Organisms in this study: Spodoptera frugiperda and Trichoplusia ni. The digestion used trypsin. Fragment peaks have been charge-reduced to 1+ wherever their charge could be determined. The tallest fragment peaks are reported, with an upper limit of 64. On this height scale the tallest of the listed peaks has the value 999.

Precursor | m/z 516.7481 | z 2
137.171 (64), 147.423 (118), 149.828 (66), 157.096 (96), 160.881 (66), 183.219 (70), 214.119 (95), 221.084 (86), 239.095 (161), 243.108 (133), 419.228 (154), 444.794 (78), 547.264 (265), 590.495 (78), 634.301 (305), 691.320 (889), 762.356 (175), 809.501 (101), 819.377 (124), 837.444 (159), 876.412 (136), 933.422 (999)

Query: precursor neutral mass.
1031.482 Da; that is (m/z − 1.00728) times 2.

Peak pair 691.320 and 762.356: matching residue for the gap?
The distance between the peaks is 71.036, which fits the residue mass of alanine (A), 71.037.

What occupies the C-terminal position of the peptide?
Arginine (R).

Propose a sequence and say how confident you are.
VGGGAGSSGPMR
Match probability: 0.99

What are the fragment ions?
157.10 = b2; 214.12 = b3; 243.11 = int GGGA; 547.26 = y5; 634.30 = y6; 691.32 = y7; 762.36 = y8; 819.38 = y9; 933.42 = y11

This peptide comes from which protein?
TBC1 domain family member 22B (LOC113503103, A0A7E5WIW3, Trichoplusia ni), residues 124 to 135.

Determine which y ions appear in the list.
y5, y6, y7, y8, y9 and y11.

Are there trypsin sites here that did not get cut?
No missed cleavages.